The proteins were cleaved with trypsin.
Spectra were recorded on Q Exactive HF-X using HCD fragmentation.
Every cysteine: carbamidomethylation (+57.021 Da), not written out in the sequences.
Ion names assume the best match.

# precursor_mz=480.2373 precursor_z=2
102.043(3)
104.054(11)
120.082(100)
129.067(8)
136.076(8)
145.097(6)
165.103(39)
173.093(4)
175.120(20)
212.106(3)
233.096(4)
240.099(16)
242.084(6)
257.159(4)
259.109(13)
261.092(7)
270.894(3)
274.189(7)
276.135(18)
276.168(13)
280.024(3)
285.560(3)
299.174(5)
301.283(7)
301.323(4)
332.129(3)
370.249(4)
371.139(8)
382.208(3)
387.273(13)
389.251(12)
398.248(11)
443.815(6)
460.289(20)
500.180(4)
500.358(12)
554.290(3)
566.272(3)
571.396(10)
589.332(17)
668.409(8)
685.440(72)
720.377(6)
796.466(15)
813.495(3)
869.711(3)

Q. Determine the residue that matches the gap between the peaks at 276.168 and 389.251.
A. Here the gap is 113.083, a match for leucine or isoleucine (L/I) with its residue mass of 113.084.

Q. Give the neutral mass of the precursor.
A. 958.460 Da, which is the difference m/z − 1.00728 multiplied by 2.

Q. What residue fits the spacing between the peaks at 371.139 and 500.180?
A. Subtraction gives 129.041, which matches the residue mass of glutamate (E) (129.043).

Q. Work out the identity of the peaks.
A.
y4: 460.289
y1: 175.120
y5: 589.332
b2: 240.099
y2: 276.168
y3: 389.251
imm. M: 104.054
b3: 371.139
y6: 720.377
b4: 500.180
internal-MEA: 332.129
a2: 212.106

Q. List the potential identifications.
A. [-17.0265]-QQMEALTR (secure, 99%)
Further peaks fit a co-eluting peptide: FQNALLVR (2+), giving y2 274.189, b2 276.135, y3 387.273, y4 500.358, y5 571.396, y6 685.440, y7 813.495